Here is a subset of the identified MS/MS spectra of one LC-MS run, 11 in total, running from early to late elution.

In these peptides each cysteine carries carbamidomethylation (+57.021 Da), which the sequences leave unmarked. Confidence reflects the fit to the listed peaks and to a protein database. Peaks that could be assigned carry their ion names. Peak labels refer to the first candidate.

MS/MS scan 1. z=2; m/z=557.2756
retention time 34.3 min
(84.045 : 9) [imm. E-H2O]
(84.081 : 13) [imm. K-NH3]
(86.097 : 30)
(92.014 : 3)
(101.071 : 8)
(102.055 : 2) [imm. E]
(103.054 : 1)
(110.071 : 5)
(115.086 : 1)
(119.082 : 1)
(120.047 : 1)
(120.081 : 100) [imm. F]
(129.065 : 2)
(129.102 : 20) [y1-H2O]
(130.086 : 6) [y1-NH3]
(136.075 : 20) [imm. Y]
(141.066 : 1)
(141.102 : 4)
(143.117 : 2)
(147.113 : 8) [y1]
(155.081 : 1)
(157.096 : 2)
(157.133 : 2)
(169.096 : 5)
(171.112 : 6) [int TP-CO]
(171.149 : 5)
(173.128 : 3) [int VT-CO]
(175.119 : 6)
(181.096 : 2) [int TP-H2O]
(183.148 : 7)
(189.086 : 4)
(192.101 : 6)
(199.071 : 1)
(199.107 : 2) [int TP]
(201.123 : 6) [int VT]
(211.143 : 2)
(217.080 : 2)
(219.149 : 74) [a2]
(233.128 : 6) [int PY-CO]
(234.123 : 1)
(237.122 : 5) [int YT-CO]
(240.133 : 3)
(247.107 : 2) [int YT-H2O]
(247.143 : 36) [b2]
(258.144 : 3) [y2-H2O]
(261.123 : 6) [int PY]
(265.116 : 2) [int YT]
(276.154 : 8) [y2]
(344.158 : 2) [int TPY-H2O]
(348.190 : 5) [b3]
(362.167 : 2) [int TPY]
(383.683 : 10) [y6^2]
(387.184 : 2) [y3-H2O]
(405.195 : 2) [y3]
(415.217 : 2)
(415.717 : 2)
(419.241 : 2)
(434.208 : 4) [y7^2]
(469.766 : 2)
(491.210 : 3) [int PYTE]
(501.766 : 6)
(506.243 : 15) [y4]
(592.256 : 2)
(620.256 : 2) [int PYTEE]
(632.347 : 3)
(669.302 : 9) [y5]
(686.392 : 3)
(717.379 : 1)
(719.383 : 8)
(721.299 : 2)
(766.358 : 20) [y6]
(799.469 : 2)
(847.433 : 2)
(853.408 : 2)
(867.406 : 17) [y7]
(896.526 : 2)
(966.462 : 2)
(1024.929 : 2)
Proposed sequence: FVTPYTEEK
Estimated confidence: almost certain
Theoretical neutral mass: 1112.5390 Da | Bonds covered: 7 of 8 | Neutral mass: 1112.537 Da

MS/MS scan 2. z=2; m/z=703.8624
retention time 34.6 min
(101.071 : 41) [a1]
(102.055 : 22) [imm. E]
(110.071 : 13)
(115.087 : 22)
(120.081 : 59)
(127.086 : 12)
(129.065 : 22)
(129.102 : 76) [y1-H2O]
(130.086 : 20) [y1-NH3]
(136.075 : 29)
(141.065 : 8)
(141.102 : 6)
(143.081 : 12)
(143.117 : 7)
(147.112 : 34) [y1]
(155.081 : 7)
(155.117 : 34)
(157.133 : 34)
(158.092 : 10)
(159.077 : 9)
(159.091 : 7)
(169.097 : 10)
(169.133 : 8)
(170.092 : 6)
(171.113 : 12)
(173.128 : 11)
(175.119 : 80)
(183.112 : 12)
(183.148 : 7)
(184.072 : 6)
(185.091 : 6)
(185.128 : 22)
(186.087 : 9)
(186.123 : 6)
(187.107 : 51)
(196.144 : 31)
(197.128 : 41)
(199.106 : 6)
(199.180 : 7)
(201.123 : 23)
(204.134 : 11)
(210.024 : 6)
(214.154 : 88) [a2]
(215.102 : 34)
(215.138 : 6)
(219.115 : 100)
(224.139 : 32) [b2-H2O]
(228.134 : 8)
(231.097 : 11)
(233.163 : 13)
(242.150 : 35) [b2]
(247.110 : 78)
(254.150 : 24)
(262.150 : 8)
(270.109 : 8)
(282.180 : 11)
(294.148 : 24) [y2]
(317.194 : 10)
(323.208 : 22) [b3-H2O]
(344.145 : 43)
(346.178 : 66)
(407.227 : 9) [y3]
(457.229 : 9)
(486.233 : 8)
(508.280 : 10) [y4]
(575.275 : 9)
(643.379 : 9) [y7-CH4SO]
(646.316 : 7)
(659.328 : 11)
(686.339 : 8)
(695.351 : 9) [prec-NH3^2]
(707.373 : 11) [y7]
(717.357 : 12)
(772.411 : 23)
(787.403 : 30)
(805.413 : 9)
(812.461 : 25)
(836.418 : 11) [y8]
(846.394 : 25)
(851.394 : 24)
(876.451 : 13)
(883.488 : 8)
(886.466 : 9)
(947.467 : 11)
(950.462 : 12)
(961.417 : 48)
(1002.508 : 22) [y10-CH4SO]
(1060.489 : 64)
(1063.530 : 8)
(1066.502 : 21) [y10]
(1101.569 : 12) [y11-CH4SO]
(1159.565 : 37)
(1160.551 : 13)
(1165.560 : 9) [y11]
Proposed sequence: QIVTEEGAATLM[+15.9949]K
Estimated confidence: almost certain
Theoretical neutral mass: 1405.7123 Da | Bonds covered: 8 of 12 | Neutral mass: 1405.710 Da

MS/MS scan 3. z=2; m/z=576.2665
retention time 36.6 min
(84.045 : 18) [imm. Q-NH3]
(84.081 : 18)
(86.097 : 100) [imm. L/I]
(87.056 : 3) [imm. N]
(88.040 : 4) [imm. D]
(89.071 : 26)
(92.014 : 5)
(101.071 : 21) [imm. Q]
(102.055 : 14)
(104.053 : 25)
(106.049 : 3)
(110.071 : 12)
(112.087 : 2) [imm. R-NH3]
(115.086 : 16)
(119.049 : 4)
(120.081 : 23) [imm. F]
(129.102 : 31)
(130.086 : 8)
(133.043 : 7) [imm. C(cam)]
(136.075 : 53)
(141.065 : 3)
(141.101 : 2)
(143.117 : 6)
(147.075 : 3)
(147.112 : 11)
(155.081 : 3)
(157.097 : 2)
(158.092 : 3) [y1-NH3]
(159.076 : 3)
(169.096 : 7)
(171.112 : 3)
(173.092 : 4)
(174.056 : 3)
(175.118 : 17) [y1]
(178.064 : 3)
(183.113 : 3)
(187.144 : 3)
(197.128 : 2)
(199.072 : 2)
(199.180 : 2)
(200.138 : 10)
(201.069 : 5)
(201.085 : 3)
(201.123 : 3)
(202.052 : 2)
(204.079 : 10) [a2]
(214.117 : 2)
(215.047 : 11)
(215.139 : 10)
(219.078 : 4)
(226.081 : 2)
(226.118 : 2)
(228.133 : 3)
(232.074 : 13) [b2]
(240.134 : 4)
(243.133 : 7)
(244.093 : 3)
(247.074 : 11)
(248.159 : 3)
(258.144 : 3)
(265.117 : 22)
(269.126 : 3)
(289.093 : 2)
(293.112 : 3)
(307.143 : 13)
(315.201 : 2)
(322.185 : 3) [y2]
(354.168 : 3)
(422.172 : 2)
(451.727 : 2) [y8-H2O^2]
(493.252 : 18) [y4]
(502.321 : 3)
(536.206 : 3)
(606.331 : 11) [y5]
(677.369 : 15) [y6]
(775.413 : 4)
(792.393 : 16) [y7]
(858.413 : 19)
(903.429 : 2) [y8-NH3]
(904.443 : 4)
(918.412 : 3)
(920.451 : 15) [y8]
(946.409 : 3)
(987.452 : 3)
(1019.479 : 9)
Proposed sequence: ACQDALGNFR
Estimated confidence: almost certain
Theoretical neutral mass: 1150.5189 Da | Bonds covered: 7 of 9 | Neutral mass: 1150.518 Da

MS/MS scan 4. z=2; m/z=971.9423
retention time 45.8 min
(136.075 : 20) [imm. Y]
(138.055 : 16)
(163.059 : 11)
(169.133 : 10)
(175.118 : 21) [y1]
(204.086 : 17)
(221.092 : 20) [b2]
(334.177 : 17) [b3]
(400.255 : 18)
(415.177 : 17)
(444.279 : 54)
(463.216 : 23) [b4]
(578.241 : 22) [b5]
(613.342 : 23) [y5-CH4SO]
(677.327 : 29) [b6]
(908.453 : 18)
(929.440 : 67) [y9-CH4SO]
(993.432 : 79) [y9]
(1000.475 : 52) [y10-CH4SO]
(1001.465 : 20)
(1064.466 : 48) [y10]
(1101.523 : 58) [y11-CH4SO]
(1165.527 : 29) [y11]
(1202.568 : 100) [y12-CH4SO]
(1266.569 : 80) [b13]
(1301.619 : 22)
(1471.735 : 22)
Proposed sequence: YGIEDVTTAGSGDM[+15.9949]QQVR
Estimated confidence: almost certain
Theoretical neutral mass: 1941.8738 Da | Bonds covered: 10 of 17 | Neutral mass: 1941.870 Da

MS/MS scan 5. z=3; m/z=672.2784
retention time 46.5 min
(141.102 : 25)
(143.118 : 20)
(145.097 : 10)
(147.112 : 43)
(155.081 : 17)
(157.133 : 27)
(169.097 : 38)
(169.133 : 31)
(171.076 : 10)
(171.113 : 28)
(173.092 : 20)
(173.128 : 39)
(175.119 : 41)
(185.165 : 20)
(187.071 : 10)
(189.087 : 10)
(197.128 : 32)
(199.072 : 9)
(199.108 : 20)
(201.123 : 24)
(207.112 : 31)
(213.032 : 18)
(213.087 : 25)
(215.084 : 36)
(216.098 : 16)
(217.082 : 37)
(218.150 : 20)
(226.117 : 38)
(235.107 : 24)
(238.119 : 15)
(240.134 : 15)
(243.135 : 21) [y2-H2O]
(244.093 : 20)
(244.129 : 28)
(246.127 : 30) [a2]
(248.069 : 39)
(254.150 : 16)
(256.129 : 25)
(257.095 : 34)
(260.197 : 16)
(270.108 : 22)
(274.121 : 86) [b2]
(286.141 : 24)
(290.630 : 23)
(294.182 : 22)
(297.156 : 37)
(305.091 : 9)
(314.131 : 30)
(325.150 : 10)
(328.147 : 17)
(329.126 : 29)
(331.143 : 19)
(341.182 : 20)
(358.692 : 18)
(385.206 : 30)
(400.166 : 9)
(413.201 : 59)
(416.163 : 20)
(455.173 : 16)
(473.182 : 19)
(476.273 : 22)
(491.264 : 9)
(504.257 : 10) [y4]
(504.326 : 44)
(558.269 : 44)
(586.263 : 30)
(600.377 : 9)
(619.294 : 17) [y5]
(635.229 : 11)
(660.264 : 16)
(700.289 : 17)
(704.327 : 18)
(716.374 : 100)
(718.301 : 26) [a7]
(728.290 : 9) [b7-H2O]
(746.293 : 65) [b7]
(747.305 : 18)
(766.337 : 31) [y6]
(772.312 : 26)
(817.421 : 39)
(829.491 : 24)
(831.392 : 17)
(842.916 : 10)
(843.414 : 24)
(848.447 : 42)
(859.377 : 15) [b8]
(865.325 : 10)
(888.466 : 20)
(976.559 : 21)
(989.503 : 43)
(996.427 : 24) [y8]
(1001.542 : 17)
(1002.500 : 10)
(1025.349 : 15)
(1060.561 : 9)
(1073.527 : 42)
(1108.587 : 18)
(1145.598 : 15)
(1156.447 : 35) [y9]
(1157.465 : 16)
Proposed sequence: ICPASCGICTEM[+15.9949]DKDEL
Estimated confidence: highly likely
Theoretical neutral mass: 2013.8152 Da | Bonds covered: 7 of 16 | Neutral mass: 2013.813 Da

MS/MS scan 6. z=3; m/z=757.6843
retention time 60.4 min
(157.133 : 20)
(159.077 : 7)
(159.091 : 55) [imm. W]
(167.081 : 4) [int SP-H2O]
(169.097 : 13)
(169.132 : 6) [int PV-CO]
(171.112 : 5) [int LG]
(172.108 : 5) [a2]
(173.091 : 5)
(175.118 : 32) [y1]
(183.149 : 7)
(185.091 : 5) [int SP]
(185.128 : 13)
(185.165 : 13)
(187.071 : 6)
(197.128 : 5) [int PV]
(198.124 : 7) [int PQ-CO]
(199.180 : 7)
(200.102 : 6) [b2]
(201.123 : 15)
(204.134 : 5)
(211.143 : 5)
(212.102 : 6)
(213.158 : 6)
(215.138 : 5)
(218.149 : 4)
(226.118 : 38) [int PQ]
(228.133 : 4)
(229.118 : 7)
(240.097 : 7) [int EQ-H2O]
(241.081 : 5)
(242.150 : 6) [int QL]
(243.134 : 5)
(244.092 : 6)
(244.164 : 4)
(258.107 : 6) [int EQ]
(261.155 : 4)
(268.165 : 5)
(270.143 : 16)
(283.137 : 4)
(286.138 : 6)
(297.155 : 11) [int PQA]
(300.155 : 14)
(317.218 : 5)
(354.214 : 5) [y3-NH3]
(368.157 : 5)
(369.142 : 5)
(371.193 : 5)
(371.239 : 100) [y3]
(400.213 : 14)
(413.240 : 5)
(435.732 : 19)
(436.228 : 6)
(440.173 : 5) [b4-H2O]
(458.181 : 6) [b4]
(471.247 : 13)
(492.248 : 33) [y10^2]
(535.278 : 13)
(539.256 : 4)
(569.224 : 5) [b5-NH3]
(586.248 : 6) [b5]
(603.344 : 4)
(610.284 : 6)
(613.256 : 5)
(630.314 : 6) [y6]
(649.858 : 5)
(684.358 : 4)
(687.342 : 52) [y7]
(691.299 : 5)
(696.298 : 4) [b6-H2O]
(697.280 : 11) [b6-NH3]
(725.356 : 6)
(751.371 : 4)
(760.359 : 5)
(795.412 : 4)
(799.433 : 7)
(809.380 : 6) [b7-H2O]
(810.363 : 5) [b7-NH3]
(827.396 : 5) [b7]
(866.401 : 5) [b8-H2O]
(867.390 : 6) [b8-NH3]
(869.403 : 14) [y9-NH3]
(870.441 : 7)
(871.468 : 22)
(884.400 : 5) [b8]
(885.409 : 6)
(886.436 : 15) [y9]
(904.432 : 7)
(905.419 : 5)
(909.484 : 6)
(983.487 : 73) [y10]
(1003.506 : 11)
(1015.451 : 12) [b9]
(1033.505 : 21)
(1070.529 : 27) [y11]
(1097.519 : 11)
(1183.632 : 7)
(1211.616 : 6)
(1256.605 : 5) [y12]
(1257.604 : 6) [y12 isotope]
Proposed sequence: QAEEQQLGMWSPQAGGSDPVR
Estimated confidence: almost certain
Theoretical neutral mass: 2270.0386 Da | Bonds covered: 13 of 20 | Neutral mass: 2270.031 Da

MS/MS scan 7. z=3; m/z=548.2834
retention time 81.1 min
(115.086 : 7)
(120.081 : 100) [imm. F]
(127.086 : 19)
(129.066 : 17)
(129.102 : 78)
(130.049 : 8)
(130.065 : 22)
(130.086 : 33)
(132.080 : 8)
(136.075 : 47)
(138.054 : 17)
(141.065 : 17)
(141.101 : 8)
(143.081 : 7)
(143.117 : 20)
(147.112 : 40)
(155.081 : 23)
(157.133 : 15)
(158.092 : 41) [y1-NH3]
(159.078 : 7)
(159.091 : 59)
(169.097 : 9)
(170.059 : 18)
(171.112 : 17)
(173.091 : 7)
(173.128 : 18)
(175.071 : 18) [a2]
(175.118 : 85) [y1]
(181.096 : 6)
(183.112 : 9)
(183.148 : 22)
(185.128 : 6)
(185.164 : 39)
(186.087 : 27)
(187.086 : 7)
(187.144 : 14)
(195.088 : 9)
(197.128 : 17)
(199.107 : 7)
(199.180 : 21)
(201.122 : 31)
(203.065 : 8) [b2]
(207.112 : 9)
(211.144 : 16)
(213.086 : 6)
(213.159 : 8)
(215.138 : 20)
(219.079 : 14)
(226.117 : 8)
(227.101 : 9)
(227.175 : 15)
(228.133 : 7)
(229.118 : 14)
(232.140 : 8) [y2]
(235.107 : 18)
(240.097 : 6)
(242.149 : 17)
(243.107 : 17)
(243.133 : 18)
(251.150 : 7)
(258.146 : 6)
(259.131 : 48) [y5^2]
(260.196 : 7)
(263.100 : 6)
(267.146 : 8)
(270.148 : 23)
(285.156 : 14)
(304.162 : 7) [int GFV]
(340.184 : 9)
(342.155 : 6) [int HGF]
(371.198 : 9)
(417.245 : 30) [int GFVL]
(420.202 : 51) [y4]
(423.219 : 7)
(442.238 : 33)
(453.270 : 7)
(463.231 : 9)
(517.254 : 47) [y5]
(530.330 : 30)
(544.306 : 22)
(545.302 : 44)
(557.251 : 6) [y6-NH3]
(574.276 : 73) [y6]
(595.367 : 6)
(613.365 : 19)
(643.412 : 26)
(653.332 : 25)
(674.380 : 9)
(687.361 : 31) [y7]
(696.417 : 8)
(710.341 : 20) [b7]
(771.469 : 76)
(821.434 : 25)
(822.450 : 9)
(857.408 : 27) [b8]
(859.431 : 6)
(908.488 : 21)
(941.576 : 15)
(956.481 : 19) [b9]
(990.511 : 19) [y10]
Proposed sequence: DSSLIHGFVLGPGMGR
Estimated confidence: almost certain
Theoretical neutral mass: 1641.8297 Da | Bonds covered: 10 of 15 | Neutral mass: 1641.828 Da

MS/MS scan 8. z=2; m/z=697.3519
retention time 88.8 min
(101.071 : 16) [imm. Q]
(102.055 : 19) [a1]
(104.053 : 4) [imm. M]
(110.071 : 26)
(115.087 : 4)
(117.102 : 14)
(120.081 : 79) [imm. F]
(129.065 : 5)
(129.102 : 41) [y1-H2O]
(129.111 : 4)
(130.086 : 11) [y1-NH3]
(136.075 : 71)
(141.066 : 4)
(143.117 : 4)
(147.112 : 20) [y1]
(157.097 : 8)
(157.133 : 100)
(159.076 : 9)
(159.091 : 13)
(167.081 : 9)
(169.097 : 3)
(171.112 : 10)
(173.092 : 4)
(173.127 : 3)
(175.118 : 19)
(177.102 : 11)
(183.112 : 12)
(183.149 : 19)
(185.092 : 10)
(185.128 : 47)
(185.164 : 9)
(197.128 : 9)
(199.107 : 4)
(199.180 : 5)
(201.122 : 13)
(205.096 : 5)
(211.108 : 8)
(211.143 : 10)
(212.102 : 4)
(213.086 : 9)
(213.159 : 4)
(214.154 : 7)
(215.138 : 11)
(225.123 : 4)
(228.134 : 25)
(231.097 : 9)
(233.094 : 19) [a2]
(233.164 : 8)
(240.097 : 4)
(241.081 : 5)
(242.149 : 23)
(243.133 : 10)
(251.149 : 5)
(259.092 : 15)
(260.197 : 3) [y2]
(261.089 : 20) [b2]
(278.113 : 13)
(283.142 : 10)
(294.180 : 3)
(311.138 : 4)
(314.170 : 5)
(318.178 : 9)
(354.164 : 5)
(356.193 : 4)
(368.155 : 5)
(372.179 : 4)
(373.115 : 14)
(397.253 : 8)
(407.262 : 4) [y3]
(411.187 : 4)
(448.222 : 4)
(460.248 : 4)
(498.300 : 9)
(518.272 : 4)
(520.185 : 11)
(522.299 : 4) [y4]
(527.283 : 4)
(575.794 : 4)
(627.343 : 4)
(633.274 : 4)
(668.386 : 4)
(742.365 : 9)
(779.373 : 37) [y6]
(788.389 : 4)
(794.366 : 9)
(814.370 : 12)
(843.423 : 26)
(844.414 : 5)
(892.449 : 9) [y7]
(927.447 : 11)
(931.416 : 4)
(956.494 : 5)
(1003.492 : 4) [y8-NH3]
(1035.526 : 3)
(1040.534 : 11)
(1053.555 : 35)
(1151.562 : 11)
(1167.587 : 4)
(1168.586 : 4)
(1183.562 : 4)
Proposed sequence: EMIQIPCDFLK
Estimated confidence: highly likely
Theoretical neutral mass: 1392.6781 Da | Bonds covered: 7 of 10 | Neutral mass: 1392.689 Da
Looks chimeric with: AIEELGFYNPLTDETHLK (3+, m/z 697.35): b2 185.128, b3 314.170, y3 397.253, y4 498.300, y5 627.343, y6 742.365, y7 843.423, y9 1053.555

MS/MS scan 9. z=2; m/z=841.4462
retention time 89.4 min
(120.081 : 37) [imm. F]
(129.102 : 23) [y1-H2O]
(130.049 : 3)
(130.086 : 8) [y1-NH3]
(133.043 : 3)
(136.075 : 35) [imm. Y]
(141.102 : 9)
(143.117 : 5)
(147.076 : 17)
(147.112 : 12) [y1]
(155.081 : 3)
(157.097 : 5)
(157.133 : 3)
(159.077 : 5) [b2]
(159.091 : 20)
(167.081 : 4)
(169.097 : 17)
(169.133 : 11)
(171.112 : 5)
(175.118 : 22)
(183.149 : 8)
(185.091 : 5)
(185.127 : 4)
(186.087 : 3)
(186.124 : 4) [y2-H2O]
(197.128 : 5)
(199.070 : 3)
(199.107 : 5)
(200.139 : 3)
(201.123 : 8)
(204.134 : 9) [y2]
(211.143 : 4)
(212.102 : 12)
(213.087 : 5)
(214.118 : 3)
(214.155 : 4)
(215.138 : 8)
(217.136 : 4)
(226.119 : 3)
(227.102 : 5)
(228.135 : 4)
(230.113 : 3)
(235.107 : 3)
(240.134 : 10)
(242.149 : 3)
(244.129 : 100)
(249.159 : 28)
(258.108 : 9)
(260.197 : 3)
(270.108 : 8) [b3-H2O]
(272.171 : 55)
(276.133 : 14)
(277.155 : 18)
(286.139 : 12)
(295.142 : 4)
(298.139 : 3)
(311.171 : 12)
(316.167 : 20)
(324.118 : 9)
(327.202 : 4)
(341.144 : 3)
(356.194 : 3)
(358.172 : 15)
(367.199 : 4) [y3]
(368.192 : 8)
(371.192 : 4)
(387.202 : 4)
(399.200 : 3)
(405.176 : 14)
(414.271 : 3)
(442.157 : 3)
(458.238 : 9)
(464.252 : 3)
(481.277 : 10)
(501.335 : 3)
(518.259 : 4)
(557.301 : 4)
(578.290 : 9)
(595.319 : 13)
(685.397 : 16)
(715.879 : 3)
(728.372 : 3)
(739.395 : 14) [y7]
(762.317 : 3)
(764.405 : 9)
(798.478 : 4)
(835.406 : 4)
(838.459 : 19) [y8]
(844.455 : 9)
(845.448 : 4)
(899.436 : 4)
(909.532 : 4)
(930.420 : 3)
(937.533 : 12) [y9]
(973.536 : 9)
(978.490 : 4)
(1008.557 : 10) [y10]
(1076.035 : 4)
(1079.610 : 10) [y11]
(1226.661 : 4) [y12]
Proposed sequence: ASEPAFAAVVGTTLYGK
Estimated confidence: almost certain
Theoretical neutral mass: 1680.8723 Da | Bonds covered: 10 of 16 | Neutral mass: 1680.878 Da

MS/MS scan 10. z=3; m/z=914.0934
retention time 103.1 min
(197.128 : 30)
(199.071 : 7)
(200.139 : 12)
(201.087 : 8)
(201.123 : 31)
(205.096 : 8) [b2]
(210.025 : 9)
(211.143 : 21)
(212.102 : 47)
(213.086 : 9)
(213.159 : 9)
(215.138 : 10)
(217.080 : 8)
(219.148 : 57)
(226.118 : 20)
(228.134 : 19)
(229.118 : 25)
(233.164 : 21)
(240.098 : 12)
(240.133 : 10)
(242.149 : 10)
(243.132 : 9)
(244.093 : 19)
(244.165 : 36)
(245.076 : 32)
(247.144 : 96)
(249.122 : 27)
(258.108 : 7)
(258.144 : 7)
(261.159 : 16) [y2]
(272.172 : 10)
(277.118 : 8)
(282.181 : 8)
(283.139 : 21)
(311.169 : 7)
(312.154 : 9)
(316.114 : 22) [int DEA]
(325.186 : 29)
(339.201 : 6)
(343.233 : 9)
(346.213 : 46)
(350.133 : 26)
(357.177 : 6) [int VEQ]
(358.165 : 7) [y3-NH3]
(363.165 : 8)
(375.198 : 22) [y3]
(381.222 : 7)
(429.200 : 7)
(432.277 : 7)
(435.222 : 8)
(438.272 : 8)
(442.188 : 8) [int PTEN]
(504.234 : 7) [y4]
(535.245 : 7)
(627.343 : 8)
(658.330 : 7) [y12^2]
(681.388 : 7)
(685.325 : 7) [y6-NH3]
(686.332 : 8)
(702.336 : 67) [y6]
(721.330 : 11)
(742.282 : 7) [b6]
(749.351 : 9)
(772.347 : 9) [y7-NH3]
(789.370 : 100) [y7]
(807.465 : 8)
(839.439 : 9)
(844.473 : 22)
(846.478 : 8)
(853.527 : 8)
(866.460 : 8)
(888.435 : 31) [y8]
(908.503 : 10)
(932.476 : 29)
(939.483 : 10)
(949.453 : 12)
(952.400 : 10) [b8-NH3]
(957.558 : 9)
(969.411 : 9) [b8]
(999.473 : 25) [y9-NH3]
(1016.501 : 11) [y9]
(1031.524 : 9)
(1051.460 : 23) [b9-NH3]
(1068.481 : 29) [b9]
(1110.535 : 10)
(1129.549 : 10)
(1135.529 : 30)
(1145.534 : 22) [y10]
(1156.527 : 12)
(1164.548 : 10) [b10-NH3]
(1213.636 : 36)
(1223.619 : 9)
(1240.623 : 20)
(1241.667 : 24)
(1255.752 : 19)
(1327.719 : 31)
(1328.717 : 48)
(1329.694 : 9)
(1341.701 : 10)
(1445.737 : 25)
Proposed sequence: GFDQFM[+15.9949]NLVIDEAVEQVSPTENNK
Estimated confidence: almost certain
Theoretical neutral mass: 2739.2698 Da | Bonds covered: 13 of 23 | Neutral mass: 2739.258 Da

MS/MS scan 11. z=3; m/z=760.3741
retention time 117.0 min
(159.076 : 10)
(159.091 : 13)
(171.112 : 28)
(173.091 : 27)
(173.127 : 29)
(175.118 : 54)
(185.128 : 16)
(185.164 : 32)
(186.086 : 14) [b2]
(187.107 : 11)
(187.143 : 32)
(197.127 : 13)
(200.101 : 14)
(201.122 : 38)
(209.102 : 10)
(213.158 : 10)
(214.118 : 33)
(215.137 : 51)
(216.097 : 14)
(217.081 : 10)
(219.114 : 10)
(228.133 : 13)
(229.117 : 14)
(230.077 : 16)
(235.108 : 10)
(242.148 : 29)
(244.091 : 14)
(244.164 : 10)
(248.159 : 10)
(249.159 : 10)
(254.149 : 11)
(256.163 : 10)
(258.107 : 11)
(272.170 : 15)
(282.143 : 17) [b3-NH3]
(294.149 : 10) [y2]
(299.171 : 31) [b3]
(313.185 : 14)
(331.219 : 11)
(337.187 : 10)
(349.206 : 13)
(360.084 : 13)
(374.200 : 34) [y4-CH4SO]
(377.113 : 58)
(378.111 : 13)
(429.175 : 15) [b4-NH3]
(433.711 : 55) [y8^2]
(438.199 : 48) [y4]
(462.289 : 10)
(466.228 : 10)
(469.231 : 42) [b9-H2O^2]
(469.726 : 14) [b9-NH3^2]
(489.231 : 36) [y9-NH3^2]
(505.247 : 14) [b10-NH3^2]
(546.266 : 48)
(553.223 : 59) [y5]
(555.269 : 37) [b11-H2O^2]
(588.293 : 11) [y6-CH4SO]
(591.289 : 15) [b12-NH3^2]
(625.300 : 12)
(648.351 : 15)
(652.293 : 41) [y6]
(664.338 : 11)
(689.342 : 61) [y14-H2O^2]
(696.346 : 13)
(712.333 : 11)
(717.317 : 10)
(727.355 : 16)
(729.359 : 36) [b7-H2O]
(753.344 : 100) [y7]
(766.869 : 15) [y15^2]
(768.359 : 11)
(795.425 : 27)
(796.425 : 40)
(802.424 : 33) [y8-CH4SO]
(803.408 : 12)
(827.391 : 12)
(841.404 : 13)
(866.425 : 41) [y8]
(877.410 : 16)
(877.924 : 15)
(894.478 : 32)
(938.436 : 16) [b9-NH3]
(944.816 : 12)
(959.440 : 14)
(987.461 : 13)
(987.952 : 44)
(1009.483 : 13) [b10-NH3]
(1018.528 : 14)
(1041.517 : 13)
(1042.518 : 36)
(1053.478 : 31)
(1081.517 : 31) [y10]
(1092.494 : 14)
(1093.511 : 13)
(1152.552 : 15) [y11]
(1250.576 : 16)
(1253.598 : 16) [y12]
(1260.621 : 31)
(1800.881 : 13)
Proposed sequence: QGLM[+15.9949]TTVHAATASQLTVDGSM[+15.9949]K
Estimated confidence: almost certain
Theoretical neutral mass: 2278.0933 Da | Bonds covered: 12 of 21 | Neutral mass: 2278.100 Da

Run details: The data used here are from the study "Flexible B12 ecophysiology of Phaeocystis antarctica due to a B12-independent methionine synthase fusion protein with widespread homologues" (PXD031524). Sample species: Phaeocystis antarctica. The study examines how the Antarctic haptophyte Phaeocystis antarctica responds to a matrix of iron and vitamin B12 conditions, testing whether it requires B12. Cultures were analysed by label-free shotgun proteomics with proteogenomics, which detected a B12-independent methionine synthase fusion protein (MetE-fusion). Digestion: trypsin. Instrument of acquisition: Q Exactive.